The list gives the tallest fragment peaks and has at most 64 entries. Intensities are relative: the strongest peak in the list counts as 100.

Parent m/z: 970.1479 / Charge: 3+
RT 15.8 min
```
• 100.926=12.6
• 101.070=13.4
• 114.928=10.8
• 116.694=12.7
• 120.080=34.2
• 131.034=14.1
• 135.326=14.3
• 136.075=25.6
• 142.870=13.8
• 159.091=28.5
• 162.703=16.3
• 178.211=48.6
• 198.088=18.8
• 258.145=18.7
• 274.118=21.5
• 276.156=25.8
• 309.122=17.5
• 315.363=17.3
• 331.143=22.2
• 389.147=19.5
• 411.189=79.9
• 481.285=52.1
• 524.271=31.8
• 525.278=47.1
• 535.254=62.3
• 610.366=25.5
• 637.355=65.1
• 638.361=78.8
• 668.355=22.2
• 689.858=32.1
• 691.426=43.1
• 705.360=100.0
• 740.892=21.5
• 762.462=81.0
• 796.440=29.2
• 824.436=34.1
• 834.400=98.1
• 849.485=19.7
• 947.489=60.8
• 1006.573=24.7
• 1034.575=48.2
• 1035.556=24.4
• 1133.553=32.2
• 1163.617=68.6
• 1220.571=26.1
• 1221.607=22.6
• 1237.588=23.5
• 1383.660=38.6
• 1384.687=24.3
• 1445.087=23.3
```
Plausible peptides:
  RPLNPLASGQENTFYSWLEGLC(+57.02)VEK (99%)
Molecular formula: C130H198N34O40S
Mass error: -0.2 ppm
Share of listed intensity explained: 53%
Precursor neutral mass: 2907.422 Da
Matched peaks: 276.16 -> y2, 535.25 -> y4, 705.36 -> y6, 834.40 -> y7, 947.49 -> y8, 1383.66 -> y11, 481.29 -> b4, 691.43 -> b6, 762.46 -> b7, 1034.58 -> b10, 1163.62 -> b11, 689.86 -> b13++, 258.15 -> y2-H2O, 1006.57 -> a10, 274.12 -> SW internal, 331.14 -> GLC(+57.02) internal, 389.15 -> C(+57.02)VE internal, 101.07 -> imm. Q, 120.08 -> imm. F, 136.08 -> imm. Y, 159.09 -> imm. W

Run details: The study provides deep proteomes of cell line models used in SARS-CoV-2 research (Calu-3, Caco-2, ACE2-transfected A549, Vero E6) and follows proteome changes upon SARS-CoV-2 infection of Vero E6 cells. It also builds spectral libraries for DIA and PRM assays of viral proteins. Conditions of this sample: material: cells. Protease: trypsin. Acquired on Orbitrap Fusion Lumos.